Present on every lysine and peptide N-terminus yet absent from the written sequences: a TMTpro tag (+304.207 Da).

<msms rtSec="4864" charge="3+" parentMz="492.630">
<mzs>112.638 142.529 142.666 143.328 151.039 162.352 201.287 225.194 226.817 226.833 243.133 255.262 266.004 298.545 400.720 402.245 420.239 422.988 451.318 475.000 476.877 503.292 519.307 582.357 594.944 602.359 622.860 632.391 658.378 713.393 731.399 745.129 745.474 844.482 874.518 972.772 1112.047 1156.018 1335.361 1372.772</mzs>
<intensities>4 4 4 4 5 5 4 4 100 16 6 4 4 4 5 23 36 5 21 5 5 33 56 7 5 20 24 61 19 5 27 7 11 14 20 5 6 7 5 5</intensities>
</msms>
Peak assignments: y4 (402.245), y5 (503.292), y6 (602.359), y7 (731.399), y8 (844.482), b1 (420.239), b2 (519.307), b3 (632.391), b4 (745.474), b5 (874.518), y7-H2O (713.393), internal LE (243.133)
What it could be: {"DVILEVTGGIR": "confident"}
PTMs: only the fixed ones
Chemical formula: C59[13C]7H115N15[15N]2O20
Calculated mass: 1474.8680 Da
Explained intensity: 52%
Bonds covered: 7 of 10
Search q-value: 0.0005
Measured neutral mass: 1474.868 Da

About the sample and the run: Taxon: Bdellovibrio bacteriovorus HD100. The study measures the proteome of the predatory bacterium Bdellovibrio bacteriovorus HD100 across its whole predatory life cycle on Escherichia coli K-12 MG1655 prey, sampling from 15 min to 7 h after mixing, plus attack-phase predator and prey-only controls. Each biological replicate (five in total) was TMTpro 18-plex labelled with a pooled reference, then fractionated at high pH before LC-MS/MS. Sample conditions: strain: HD100 and K-12 MG1655; material: cell pellet; genotype: wild type; medium: Ca/HEPES buffer. The protein sample was treated with trypsin for digestion. MS/MS acquired on Orbitrap Fusion Lumos.